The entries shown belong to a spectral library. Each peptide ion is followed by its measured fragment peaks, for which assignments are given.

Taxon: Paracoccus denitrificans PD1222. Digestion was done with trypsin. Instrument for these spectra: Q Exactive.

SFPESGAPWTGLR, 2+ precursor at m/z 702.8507
110.072 70
120.081 779 imm. F
129.103 155
136.076 95
143.118 82
147.113 91
171.113 143
175.119 123 y1
199.108 365
207.113 481 a2
219.149 999
227.103 544
235.108 89 b2
242.150 145
247.144 708
267.117 67
273.159 68
299.172 81
313.188 121
314.136 166 internal-PES
408.196 72
414.198 101
442.193 177 internal-PESGA
471.268 71
504.266 127
576.793 86 y11-H2O(2+)
585.799 313 y11(2+)
660.358 119
729.404 745 y6
747.389 379
800.433 69
846.456 252
857.463 222 y8
917.491 239
944.495 609 y9
988.538 120
1045.551 425
1073.542 213 y10
1158.638 288
1170.600 195 y11
Estimated probability: 99%

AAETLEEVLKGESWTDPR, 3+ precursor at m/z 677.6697
143.082 146 b2
158.093 29 y1-NH3
159.092 36 imm. W
159.113 31
175.119 308 y1
207.113 75
213.088 59 internal-DP
215.140 27 internal-TL
226.119 32
228.135 93
235.108 55
271.176 55
272.124 50 b3
272.172 999 y2
277.156 28
341.147 29
355.162 34 b4-H2O
373.172 33 b4
391.198 156
434.240 110
504.278 30
548.284 45
644.337 31 y11(2+)
660.387 33
661.367 148
804.358 48
820.489 34
829.923 25 y14(2+)
847.483 30
848.489 66
917.437 26
931.574 46
932.581 50
947.418 102 y8
1075.511 47 y9
1118.695 29
1119.676 47
1188.604 34 y10
1274.601 32
1488.733 29
Estimated probability: 99%

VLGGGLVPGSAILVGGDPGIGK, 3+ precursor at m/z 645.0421
136.076 163
143.118 48
147.113 54 y1
157.134 46
159.092 82
166.087 47
175.119 106
185.165 329 a2
195.087 45
199.181 92
204.134 208 y2
213.160 176 b2
285.156 110 internal-LGGG
295.140 45
384.224 108 b5
398.241 87
426.235 53 internal-PGSAI
453.287 81
469.312 50 a6
471.293 999 y5
483.291 112
497.234 103
497.309 174 b6
525.304 54
539.320 97 internal-PGSAIL
568.386 75 a7
596.381 247 b7
643.280 107
690.397 55
700.363 554 y8
756.372 91
799.428 356 y9
819.465 46 b10-H2O
855.430 46
908.520 268 b11
912.520 140 y10
913.512 48
946.454 48
1021.603 125 b12
1077.507 47
Estimated probability: 99%

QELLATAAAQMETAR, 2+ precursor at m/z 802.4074
120.081 102
129.103 999
136.076 233
147.113 113
157.134 123
175.119 584 y1
185.128 402
200.138 93
204.134 291
240.097 119 b2-H2O
240.135 501
258.109 598 b2
258.144 91
274.186 126
314.170 127
353.181 274 b3-H2O
354.166 142 b3-NH3
371.194 467 b3
401.284 104
442.266 89
467.252 88 b4-NH3
500.283 253
501.284 385
502.289 638
555.349 128
645.381 105
735.344 118 y6
793.401 262 prec-H2O(2+)
806.379 287 y7
877.419 446 y8
878.437 265
910.453 90
933.540 331
948.450 411 y9
1048.587 761
1049.509 941 y10
1120.549 894 y11
1161.658 757
1233.622 344 y12
1346.702 129 y13
Estimated probability: 99%

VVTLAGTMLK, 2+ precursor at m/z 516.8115
72.082 999 imm. V
74.061 28 imm. T
84.082 176 imm. K-NH3
86.097 449 imm. L/I
102.056 32
104.053 22 imm. M
110.072 88
120.081 173
129.103 299 y1-H2O
130.087 61 y1-NH3
136.076 67
147.113 125 y1
149.023 21
158.092 24
169.133 22
171.149 893 a2
173.129 28 internal-VT-CO
175.119 120
183.149 28
185.165 22
187.145 177 internal-TL-CO
197.129 22 internal-TL-H2O
199.144 375 b2
201.123 95 internal-VT
215.140 30 internal-TL
244.093 21
260.197 69 y2
270.145 25
282.182 67 b3-H2O
286.175 21 internal-TLA
300.193 70 b3
367.273 25
391.240 41 y3
501.019 51
549.307 114 y5
620.343 284 y6
670.366 24
733.428 132 y7
834.476 426 y8
933.539 21 y9
Estimated probability: 99%